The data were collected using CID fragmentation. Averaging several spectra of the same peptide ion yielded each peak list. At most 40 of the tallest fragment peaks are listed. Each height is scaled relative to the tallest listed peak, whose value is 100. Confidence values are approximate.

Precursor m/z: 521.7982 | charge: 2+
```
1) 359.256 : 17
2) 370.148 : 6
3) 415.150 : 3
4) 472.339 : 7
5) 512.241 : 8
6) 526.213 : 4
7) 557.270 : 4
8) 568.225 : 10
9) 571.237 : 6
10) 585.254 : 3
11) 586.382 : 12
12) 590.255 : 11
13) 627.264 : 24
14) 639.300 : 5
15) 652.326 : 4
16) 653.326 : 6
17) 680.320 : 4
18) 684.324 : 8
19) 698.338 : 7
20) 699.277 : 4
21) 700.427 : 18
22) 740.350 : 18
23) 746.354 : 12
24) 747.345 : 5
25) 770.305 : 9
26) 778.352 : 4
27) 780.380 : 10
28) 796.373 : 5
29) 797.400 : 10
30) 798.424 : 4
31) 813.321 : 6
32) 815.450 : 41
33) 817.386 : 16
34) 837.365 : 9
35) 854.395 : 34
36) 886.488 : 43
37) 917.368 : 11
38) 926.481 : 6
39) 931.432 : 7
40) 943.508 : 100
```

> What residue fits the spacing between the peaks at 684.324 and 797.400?
The residue matching the gap of 113.076 is leucine or isoleucine (L/I), residue mass 113.084.

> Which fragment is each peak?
{"y3 +LVK": 359.256, "y4 +L": 472.339, "y5 +N": 586.382, "y6 +N": 700.427, "y7 +D": 815.450, "y8 +A": 886.488, "y9 +G": 943.508, "b6": 571.237, "b7 +L": 684.324, "b8 +L": 797.400, "y7-NH3": 798.424, "y9-NH3": 926.481, "b8-NH3": 780.380, "internal-ADNN": 415.150}

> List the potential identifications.
VGADNNLLVK
Reliability: 0.99